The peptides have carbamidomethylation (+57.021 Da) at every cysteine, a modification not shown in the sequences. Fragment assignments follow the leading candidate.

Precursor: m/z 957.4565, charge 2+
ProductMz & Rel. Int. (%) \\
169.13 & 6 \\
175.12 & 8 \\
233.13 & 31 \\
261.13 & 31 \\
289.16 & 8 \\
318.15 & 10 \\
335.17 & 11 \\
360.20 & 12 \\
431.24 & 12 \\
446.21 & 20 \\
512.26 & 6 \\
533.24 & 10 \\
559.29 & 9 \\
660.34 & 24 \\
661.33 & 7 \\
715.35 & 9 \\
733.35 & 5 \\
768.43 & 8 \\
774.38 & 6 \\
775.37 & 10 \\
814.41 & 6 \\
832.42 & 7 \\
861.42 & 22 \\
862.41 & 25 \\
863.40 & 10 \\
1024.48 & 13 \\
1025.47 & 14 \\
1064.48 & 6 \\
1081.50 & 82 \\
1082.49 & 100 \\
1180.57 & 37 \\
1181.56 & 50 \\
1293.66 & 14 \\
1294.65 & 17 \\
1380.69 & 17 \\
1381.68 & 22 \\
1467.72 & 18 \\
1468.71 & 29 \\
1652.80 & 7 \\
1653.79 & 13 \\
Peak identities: {"175.12": "y1 +R", "289.16": "y2 +N", "360.20": "y3 +A", "431.24": "y4 +A", "559.29": "y5 +Q", "660.34": "y6 +T", "774.38": "y7 +N", "861.42": "y8 +S", "1024.48": "y9 +Y", "1081.50": "y10 +G", "1180.57": "y11 +V", "1293.66": "y12 +L", "1380.69": "y13 +S", "1467.72": "y14 +S", "1652.80": "y16 +GQ", "261.13": "b2 +M[+15.9949]L", "318.15": "b3 +G", "446.21": "b4 +Q", "533.24": "b5 +S", "733.35": "b7 +SL", "832.42": "b8 +V", "1064.48": "y10-NH3", "715.35": "b7-H2O", "768.43": "b8-CH4SO", "814.41": "b8-H2O", "233.13": "a2", "1294.65": "y12 iso1", "1468.71": "y14 iso1", "1653.79": "y16 iso1"}
Putative peptide: M[+15.9949]LGQSSLVGYSNTQAANR picked at isotope +1 (prob. 60%); alternatively M[+15.9949]LGQSSLVGYSN[+0.9840]TQAANR (prob. 25%); alternatively other (prob. 15%)
Neutral mass: 1912.898 Da (M+1 peak)

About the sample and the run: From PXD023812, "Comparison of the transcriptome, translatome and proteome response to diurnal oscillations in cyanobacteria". Species: Synechocystis sp. PCC 6803 substr. GT-I. Recorded for this sample: strain: PCC 6803 substrain GT-I; material: cells; medium: BG-11; setting: turbidostat photobioreactor, artificial day-night light regime, 7% CO2. Protein digestion was performed with trypsin. Data were collected with HCD fragmentation on Q Exactive HF.